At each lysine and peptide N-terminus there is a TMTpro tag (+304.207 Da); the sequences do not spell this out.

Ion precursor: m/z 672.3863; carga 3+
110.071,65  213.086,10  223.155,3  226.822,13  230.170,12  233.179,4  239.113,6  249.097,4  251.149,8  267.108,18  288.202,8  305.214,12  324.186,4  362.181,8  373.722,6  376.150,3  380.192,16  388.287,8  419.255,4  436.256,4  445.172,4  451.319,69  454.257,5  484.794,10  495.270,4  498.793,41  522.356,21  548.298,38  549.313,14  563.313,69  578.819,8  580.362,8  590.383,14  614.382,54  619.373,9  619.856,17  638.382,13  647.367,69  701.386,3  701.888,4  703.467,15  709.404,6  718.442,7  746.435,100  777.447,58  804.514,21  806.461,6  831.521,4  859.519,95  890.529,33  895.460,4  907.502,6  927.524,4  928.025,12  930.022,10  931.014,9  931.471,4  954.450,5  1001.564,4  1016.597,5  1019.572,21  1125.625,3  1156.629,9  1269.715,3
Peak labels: 451.319 [y1] | 614.382 [y2] | 777.447 [y3] | 890.529 [y4] | 1019.572 [y5] | 1156.629 [y6] | 578.819 [y6++] | 1269.715 [y7] | 419.255 [b2] | 548.298 [b3] | 647.367 [b4] | 746.435 [b5] | 859.519 [b6] | 498.793 [b7++] | 1125.625 [b8] | 563.313 [b8++] | 619.856 [b9++] | 701.386 [b10++] | 1001.564 [y5-H2O] | 619.373 [a4] | 718.442 [a5] | 831.521 [a6] | 223.155 [int(LH-CO)] | 239.113 [int(HE-CO)] | 249.097 [int(HE-H2O)] | 251.149 [int(LH)] | 267.108 [int(HE)] | 362.181 [int(LHE-H2O)] | 380.192 [int(LHE)] | 110.071 [H immonium] | 305.214 [intact tag] | 701.888 [b10++ 13C]
Sequences that fit:
1. GGEVVLHEIYYK, 0.99
Modified residues: only the fixed ones | Formula: C82[13C]14H149N17[15N]4O25 | Calculated monoisotopic mass: 2014.1385 Da | Mass error: -0.7 ppm | Bond coverage: 10 of 11 | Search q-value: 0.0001 | Protein match: Porin (Bd0574, Q6MQA4) | Protein positions: 149-160 | Protein's organism: Bdellovibrio bacteriovorus

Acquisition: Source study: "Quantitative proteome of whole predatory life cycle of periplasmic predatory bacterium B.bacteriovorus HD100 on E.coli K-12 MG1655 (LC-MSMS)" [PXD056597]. Source species: Bdellovibrio bacteriovorus HD100. Sample details: strain: HD100 and K-12 MG1655; material: cell pellet; genotype: wild type; medium: Ca/HEPES buffer. Protease used: trypsin. The peptides were measured on Orbitrap Fusion Lumos.